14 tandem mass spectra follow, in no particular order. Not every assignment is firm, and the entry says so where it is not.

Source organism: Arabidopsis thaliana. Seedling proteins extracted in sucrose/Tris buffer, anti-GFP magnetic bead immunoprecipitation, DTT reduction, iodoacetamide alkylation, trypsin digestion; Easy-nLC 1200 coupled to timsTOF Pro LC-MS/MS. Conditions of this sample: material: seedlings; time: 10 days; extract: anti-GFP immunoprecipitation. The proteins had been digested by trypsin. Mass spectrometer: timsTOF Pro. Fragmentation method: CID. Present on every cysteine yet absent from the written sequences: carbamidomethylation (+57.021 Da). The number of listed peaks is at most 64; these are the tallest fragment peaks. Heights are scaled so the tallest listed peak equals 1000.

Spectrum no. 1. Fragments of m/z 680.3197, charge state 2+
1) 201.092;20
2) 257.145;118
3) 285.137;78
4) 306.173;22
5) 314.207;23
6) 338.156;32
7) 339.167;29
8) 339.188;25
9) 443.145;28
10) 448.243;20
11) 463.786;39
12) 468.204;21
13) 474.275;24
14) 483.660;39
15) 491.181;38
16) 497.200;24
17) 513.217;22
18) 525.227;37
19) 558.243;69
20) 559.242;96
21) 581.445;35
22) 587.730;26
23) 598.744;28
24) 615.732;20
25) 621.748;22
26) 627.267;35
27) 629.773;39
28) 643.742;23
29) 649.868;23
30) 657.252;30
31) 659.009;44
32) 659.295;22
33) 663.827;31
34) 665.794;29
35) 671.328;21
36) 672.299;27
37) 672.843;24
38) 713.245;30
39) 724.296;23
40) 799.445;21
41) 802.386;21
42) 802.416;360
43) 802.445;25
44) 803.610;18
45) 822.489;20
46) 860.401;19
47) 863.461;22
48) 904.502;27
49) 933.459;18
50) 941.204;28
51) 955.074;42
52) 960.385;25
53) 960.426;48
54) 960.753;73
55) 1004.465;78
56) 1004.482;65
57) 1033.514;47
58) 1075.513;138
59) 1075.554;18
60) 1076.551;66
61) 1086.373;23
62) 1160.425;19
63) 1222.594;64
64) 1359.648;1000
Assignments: 802.416 y_6, 1004.465 y_8 +SD, 1075.513 y_9 +A, 285.137 b_2 +HF, 338.156 b_3-H2O, 257.145 a_2
Sequence: HFASDPCWLAR (0.90)
Elemental formula: C61H86N18O16S; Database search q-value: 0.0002

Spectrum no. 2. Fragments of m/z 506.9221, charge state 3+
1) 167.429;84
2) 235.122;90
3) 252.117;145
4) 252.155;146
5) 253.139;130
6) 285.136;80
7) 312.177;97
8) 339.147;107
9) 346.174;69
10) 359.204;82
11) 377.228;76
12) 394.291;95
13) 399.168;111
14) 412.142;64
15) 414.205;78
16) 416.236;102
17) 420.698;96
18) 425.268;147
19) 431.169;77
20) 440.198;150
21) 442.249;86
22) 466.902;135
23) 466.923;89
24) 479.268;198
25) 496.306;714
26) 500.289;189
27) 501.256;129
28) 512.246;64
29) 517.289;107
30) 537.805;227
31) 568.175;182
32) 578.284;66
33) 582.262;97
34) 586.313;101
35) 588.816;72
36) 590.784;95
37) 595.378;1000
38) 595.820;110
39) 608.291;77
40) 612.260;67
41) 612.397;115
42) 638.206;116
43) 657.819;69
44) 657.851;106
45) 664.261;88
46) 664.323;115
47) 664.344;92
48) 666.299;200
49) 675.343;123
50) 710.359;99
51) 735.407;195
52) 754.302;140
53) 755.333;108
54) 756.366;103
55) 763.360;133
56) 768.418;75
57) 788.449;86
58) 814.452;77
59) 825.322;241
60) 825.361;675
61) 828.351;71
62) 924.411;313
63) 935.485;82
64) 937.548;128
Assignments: 312.177 y_2 +HR, 425.268 y_3 +L, 496.306 y_4 +A, 595.378 y_5 +V, 937.548 y_9, 537.805 y_10++ +H, 582.262 b_5, 754.302 b_7 +GD, 924.411 b_9 +AV, 512.246 b_10++ +V, 586.313 y_11-NH3++, 664.323 b_13-NH3++, 501.256 prec-NH3+++
Sequence: GLCNHGDAVVALHR (0.90)
Elemental formula: C63H103N23O19S; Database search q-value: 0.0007

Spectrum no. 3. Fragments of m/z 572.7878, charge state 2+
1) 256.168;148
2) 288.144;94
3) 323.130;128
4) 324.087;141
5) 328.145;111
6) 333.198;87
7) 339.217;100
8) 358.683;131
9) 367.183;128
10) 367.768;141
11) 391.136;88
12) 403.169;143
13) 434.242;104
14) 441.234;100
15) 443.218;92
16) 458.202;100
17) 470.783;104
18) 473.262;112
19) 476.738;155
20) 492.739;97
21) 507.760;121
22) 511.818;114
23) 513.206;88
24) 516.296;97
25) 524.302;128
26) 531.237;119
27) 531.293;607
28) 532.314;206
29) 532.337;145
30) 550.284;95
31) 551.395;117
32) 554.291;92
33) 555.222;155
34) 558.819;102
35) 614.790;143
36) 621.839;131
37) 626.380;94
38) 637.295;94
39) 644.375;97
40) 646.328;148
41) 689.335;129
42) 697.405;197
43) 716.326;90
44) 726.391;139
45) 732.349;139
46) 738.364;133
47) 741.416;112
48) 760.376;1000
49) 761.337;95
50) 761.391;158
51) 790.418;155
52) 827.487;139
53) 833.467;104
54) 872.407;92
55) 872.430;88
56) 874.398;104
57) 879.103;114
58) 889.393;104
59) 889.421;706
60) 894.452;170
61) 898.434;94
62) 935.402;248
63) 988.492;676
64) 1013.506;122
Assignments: 333.198 y_2 +WK, 434.242 y_3 +T, 531.293 y_4 +P, 646.328 y_5 +D, 760.376 y_6 +N, 889.393 y_7 +E, 988.492 y_8 +V, 256.168 b_3 +GVV
Sequence: GVVENDPTWK (0.99)
Elemental formula: C51H77N13O17; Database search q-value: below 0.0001

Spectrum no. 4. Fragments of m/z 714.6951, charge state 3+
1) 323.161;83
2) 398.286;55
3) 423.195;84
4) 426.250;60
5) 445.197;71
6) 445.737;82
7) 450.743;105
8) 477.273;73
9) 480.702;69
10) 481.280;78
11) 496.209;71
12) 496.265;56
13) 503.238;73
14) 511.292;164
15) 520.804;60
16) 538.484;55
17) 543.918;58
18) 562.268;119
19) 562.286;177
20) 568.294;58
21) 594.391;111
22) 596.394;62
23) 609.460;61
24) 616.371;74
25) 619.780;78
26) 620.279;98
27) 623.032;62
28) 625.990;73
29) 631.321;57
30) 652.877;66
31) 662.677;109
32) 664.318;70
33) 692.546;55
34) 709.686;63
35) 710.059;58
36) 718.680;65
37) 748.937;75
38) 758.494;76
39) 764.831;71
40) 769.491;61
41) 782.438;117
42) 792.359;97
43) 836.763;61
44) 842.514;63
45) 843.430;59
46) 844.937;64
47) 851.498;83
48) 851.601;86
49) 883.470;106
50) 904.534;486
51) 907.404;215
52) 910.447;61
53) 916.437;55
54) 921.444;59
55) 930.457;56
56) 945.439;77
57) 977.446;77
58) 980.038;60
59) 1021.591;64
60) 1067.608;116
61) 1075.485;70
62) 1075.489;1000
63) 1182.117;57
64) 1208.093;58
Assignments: 562.268 y_5, 792.359 y_7 +ET, 907.404 y_8 +D, 1075.485 y_10 +PA, 619.780 y_11++ +Y, 930.457 y_16++, 594.391 b_6, 904.534 b_8 +YF, 1067.608 b_9 +Y, 323.161 y_6-H2O++, 445.197 y_8-H2O++, 480.702 y_9-H2O++, 921.444 y_16-H2O++, 620.279 y_11++ M+1
Sequence: GKPVVLYFYPADETPGCTK (0.90)
Elemental formula: C99H148N22O29S; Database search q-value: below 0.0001

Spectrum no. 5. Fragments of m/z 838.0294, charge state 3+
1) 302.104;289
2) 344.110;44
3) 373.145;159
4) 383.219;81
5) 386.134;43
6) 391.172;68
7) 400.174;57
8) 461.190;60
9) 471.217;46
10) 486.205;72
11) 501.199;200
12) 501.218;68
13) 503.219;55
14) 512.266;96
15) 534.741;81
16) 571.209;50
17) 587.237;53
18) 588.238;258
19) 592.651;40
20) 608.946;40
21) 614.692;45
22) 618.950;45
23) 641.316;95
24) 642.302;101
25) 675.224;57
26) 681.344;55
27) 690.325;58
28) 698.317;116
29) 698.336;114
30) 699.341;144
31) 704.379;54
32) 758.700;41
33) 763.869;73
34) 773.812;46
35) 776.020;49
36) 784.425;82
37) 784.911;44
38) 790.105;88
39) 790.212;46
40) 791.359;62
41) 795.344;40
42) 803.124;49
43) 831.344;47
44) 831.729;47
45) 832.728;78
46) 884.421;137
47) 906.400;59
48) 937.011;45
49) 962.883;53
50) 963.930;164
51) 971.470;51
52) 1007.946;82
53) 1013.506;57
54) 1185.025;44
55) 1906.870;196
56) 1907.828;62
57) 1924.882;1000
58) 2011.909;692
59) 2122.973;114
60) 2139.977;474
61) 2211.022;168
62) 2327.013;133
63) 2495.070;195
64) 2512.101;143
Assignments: 383.219 y_3 +HAR, 512.266 y_4 +E, 641.316 y_5 +E, 698.336 y_6 +G, 884.421 y_8 +SV, 971.470 y_9 +S, 690.325 y_13++, 763.869 y_14++ +F, 1924.882 y_17 +PWD, 2011.909 y_18 +S, 2139.977 y_19 +Q, 2211.022 y_20 +A, 776.020 y_21+++ +D, 302.104 b_3 +DAD, 373.145 b_4 +A, 501.199 b_5 +Q, 588.238 b_6 +S, 1906.870 y_17-H2O, 1907.828 y_17-NH3, 2122.973 y_19-NH3, 571.209 b_6-NH3, 2512.101 prec, 486.205 int. SPWD
Sequence: DADAQSPWDFASYSSSVGEEHAR (0.90)
Elemental formula: C107H150N30O41; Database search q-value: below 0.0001

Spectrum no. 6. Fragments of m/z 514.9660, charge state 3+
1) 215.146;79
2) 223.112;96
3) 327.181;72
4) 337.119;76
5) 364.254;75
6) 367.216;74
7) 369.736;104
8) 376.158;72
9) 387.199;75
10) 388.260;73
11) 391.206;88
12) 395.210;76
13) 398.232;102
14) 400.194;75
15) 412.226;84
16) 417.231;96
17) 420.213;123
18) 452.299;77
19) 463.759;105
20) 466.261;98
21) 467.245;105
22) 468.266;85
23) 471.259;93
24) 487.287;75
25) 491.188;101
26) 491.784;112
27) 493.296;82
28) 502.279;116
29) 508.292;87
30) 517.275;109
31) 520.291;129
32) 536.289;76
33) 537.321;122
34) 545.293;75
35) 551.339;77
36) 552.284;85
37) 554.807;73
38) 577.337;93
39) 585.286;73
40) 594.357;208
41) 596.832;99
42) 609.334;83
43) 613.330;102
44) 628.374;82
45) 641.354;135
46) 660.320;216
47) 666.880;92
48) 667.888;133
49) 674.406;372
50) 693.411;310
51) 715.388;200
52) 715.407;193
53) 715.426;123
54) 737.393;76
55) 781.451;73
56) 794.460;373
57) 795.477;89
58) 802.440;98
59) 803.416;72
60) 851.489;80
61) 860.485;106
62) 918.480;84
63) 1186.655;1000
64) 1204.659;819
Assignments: 537.321 y_4, 693.411 y_6 +VG, 794.460 y_7 +T, 1204.659 y_11, 666.880 y_12++ +K, 715.407 y_13++ +P, 520.291 y_4-NH3, 1186.655 y_11-H2O, 417.231 b_8-NH3++, 508.292 int. PKPQG
Sequence: LPKPQGQTVGSFRK (0.90)
Elemental formula: C69H115N21O19; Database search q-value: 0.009

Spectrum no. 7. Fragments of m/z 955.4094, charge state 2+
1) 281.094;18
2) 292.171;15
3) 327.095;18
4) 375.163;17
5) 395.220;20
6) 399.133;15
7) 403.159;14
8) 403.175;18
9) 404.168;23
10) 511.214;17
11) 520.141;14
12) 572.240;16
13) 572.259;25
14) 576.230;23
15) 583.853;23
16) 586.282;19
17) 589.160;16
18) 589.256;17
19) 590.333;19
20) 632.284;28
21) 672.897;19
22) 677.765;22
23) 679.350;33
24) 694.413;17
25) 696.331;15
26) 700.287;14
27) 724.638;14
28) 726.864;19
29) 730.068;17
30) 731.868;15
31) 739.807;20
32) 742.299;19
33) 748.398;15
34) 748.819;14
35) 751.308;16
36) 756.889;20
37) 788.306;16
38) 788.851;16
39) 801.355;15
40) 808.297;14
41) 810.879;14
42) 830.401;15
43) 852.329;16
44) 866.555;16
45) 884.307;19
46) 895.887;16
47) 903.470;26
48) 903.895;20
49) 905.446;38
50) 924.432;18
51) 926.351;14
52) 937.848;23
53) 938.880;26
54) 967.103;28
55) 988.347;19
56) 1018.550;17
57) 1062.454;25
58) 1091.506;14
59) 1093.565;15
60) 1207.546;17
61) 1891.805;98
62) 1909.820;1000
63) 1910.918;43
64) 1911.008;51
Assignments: 590.333 y_5, 905.446 y_8 +GEE, 1091.506 y_9 +W, 403.159 b_4, 830.401 y_7-H2O, 788.851 y_13-H2O++, 988.347 b_8-NH3, 375.163 a_4
Sequence: NSNSWDDWGEENNSKK (0.90)
Elemental formula: C79H112N24O32; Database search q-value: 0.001

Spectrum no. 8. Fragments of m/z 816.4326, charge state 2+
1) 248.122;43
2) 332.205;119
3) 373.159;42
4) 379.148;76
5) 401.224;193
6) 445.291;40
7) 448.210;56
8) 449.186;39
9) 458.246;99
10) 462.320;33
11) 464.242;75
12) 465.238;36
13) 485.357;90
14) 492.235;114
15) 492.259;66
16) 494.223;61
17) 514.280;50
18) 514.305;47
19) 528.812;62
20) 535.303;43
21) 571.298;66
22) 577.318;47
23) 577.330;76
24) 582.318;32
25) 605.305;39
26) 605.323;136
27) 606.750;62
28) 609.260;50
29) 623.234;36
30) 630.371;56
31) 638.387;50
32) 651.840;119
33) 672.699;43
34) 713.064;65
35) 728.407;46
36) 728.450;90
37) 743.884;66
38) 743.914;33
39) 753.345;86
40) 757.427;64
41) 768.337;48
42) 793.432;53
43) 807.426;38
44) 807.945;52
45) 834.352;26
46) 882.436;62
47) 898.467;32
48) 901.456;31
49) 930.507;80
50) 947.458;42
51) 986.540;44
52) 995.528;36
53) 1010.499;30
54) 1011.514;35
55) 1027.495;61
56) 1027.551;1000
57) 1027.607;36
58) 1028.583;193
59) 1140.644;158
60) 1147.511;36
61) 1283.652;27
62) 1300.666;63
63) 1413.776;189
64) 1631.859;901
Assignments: 485.357 y_4, 728.450 y_6 +EN, 930.507 y_8 +SD, 1027.551 y_9 +P, 514.280 y_9++, 1140.644 y_10 +L, 1300.666 y_11 +C, 1413.776 y_12 +L, 332.205 b_3 +FAL, 492.235 b_4 +C, 605.305 b_5 +L, 1147.511 b_10, 1010.499 y_9-NH3, 1283.652 y_11-NH3, 577.318 a_5, 807.426 prec-H2O++, 1631.859 prec, 458.246 int. ALCL
Sequence: FALCLPSDENPLKK (0.90)
Elemental formula: C73H118N18O22S; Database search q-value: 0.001

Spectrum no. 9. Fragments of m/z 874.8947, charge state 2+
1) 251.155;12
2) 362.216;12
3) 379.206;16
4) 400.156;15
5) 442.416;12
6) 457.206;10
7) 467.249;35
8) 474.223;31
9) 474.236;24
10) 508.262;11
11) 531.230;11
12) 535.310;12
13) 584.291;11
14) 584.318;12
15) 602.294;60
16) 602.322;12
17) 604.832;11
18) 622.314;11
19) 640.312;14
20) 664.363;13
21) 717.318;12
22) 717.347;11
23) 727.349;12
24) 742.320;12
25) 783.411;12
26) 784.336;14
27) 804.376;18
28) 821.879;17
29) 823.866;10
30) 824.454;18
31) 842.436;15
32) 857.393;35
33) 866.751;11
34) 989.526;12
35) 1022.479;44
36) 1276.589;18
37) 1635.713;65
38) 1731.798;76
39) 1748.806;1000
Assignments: 474.236 y_4, 602.294 y_5 +Q, 717.318 y_6 +D, 1022.479 y_9 +AFS, 1635.713 y_15, 251.155 b_2 +LH, 379.206 b_3 +Q, 640.312 b_6 +SSS, 727.349 b_7 +S, 457.206 y_4-NH3, 584.291 y_5-H2O, 1748.806 prec
Sequence: LHQSSSSAFSDQPSDR (0.90)
Elemental formula: C71H109N23O29; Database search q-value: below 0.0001

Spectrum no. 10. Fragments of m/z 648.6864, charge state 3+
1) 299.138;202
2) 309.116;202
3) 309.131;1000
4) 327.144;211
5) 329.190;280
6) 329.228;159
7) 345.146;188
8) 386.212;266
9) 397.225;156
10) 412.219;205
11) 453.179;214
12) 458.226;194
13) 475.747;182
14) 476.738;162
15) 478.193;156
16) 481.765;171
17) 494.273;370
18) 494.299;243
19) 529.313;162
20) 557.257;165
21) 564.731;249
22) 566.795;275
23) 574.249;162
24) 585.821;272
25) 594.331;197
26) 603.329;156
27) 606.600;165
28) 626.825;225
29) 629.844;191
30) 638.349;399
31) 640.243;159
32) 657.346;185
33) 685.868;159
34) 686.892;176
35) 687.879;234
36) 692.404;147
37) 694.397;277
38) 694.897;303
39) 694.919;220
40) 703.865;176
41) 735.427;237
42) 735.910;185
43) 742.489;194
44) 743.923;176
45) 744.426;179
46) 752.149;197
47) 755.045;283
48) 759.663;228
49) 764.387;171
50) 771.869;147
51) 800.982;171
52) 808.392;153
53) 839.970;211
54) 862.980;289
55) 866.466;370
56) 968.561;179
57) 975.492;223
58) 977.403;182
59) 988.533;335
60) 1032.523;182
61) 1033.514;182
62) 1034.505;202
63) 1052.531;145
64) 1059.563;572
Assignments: 988.533 y_9, 1059.563 y_10 +A, 594.331 y_11++ +K, 694.397 y_13++ +IS, 743.923 y_14++ +V, 345.146 b_3 +ETN, 458.226 b_4 +L, 329.228 y_3-H2O, 585.821 y_11-NH3++, 685.868 y_13-NH3++, 694.897 y_13++ M+1, 744.426 y_14++ M+1
Sequence: ETNLVISKAEVNQGNTVK (0.60)

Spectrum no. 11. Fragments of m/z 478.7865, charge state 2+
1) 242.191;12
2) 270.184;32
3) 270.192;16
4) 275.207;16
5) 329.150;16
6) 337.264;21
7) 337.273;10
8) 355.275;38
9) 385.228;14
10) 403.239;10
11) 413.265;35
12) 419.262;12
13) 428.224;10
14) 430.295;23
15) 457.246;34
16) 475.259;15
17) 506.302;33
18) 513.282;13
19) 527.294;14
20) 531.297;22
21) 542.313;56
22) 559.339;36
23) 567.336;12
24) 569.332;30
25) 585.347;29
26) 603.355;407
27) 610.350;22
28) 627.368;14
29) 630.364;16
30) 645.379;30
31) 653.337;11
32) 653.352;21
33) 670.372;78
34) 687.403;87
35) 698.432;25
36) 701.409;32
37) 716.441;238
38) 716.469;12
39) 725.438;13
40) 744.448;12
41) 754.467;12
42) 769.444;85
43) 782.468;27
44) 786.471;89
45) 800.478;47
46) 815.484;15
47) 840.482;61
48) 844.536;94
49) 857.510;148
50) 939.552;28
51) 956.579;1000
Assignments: 430.295 y_3 +VRR, 559.339 y_4 +E, 687.403 y_5 +Q, 786.471 y_6 +V, 857.510 y_7 +A, 270.184 b_3 +VAV, 527.294 b_5 +QE, 782.468 b_7 +VR, 413.265 y_3-NH3, 542.313 y_4-NH3, 670.372 y_5-NH3, 769.444 y_6-NH3, 385.228 y_6-NH3++, 840.482 y_7-NH3, 242.191 a_3, 754.467 a_7, 956.579 prec, 428.224 int. AVQE, 513.282 int. QEVR
Sequence: VAVQEVRR (0.99)
Elemental formula: C40H73N15O12; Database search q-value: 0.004

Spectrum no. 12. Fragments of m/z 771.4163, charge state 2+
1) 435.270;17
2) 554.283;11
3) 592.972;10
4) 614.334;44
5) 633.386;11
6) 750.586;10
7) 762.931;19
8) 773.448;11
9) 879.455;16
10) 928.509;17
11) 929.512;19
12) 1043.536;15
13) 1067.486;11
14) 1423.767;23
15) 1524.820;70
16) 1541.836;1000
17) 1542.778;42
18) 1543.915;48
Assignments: 435.270 y_3 +FLR, 928.509 y_8, 1043.536 y_9 +D, 614.334 b_5, 879.455 b_8 +GAH, 554.283 b_10++ +VE, 1423.767 y_12-NH3, 1541.836 prec, 929.512 y_8 M+1
Sequence: TRQLDGAHVEFLR (0.90)
Elemental formula: C67H108N22O20; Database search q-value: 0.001

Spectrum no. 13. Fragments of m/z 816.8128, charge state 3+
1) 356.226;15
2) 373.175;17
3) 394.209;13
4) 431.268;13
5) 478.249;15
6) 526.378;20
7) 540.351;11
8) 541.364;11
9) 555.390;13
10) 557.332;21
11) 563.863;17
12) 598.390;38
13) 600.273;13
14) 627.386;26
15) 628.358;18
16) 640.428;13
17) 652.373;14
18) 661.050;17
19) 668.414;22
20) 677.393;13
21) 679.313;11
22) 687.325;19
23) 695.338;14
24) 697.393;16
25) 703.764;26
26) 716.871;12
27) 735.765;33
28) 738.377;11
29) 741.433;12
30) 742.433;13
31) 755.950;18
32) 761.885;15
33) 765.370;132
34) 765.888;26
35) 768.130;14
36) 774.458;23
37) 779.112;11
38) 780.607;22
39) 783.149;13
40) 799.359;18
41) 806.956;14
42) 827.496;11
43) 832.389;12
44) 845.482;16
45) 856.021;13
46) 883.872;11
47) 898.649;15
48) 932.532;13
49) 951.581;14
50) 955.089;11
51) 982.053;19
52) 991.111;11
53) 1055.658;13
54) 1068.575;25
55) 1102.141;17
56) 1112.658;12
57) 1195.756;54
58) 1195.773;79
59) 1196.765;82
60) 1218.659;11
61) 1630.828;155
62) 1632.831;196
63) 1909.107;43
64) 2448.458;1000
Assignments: 555.390 y_5, 1195.756 y_11, 598.390 y_11++, 1909.107 y_18, 540.351 b_5, 668.414 b_6 +Q, 1068.575 b_10, 1102.141 b_21++, 982.053 y_19-NH3++
Sequence: LLNKAQAEAEGKPAESKKPIVVK (0.90)
Elemental formula: C109H190N30O33; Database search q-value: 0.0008

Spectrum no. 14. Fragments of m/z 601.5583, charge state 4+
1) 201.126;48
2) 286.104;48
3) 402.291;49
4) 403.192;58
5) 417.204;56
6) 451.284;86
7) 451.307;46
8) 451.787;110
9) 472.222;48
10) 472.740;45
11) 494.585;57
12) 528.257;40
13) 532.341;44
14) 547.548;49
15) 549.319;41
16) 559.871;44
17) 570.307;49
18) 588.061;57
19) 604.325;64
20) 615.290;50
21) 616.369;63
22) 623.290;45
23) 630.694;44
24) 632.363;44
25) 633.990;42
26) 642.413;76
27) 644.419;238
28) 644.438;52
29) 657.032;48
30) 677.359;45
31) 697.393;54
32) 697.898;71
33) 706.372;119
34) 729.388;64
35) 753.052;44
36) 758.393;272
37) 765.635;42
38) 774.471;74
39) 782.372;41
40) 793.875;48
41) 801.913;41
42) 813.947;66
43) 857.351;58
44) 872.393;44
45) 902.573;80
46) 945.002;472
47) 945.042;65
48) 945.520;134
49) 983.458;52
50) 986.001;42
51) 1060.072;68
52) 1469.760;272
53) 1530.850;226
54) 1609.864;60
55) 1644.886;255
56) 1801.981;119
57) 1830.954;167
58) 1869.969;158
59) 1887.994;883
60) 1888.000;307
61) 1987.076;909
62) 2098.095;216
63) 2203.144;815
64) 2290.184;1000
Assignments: 402.291 y_3 +VKR, 644.419 y_5 +LE, 451.284 y_7++ +KE, 697.393 y_11++, 1530.850 y_12 +H, 1644.886 y_13 +N, 1830.954 y_14 +W, 1887.994 y_15 +G, 1987.076 y_16 +V, 2203.144 y_18 +SE, 2290.184 y_19 +S, 201.126 b_2 +LS, 417.204 b_4 +SE, 813.947 y_13-H2O++, 1869.969 y_15-H2O, 2098.095 y_17-H2O, 472.222 int. EVGW, 697.898 y_11++ M+1
Sequence: LSSEVGWNHYDTIKELEVKR (0.90)
Elemental formula: C107H167N29O34; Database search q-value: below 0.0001